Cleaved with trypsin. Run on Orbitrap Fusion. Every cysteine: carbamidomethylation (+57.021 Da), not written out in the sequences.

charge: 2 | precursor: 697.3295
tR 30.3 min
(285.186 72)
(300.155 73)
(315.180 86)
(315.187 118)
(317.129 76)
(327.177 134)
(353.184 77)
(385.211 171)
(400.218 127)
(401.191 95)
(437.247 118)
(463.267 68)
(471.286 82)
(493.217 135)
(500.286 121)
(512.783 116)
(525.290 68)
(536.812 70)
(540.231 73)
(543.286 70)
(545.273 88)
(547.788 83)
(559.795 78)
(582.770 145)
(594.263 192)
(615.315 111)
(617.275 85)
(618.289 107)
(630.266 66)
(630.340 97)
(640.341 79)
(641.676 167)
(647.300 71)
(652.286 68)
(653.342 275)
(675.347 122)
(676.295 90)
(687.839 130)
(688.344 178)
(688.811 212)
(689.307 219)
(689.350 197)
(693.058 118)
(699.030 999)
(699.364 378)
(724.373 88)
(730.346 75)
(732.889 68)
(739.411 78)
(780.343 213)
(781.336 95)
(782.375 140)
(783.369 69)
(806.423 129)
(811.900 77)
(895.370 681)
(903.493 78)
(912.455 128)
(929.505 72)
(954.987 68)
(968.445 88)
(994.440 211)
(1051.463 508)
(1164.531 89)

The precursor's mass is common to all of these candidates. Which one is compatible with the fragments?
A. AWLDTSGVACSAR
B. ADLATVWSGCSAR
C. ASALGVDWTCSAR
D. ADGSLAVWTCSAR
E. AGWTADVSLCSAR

ASALGVDWTCSAR, labeled C. The counts of b and y ions that match are 1 for A, 2 for B, 10 for C, 3 for D and 1 for E.

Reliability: 99%
Fragment annotation:
  493.217 y4
  594.263 y5
  780.343 y6
  895.370 y7
  994.440 y8
  1051.463 y9
  1164.531 y10
  582.770 y10++
  618.289 y11++
  400.218 b5
  315.180 y3-H2O
  782.375 b8-H2O
  688.811 parent-NH3++
  689.307 parent-NH3++ 13C